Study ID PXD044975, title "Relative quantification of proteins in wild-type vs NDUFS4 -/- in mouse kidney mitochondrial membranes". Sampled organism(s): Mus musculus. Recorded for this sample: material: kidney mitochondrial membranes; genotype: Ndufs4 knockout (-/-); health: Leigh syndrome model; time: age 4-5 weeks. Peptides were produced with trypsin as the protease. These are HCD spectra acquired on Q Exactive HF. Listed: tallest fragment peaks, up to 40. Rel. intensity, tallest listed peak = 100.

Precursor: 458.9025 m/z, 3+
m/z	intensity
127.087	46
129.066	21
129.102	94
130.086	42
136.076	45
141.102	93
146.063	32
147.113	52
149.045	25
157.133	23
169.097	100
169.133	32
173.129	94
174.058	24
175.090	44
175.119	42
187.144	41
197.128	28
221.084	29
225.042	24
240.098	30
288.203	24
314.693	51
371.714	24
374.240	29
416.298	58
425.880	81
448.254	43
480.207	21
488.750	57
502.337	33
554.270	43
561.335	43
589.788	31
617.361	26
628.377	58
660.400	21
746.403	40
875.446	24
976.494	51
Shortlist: {"VPAMTEEDKNIK": "99%"}
Mods: none | Formula: C58H99N15O21S | Calculated mass: 1373.6861 Da | From protein: Elongation factor Tu, mitochondrial (Tufm, Q8BFR5) | Observed mass: 1373.686 Da | Peptide ends: one end was not made by the enzyme | Order not shown by the fragments: N10-I11
Annotated peaks: 129.102 -> y1-H2O; 425.880 -> y11 3+; 488.750 -> y8 2+; 147.113 -> y1; 976.494 -> y8; 554.270 -> y9 2+; 130.086 -> y1-NH3; 746.403 -> y6; 502.337 -> y4; 169.133 -> a2; 589.788 -> y10 2+; 374.240 -> y3; 197.128 -> b2; 617.361 -> y5; 875.446 -> y7